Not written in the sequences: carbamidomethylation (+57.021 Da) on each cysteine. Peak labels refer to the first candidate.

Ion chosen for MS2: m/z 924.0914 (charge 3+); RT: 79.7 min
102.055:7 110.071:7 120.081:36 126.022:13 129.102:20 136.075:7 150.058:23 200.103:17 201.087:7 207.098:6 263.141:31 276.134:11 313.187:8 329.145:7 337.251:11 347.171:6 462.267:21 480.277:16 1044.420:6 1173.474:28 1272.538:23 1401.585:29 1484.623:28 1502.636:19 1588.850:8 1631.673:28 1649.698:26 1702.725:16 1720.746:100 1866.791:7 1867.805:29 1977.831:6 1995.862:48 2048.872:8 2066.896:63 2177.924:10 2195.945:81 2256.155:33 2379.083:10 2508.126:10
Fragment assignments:
150.06,y1 +M
263.14,y2 +L
1173.47,b10
1272.54,b11 +V
1401.59,b12 +E
1502.64,b13 +T
1649.70,b14 +F
1720.75,b15 +A
1867.81,b16 +F
1995.86,b17 +Q
2066.90,b18 +A
2195.95,b19 +E
2508.13,b22 +IAQ
1484.62,b13-H2O
1631.67,b14-H2O
1702.73,b15-H2O
2048.87,b18-H2O
2177.92,b19-H2O
102.06,a1
200.10,internal-QA
201.09,internal-AE
276.13,internal-FQ
313.19,internal-IAQ
329.15,internal-QAE
347.17,internal-AFQ
110.07,Imm-H
120.08,Imm-F
Peptide matches:
  EPEVHHGEEEVETFAFQAEIAQLM, 0.65
  PEEVHHGEEEVETFAFQAEIAQLM, 0.10
  other, 0.25
The order of two neighbouring residues is in doubt.

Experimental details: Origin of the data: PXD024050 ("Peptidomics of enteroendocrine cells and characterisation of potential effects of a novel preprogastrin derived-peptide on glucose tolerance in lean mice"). The sample derives from Mus musculus. Protease digestion: not performed. The measurements were made on Q Exactive.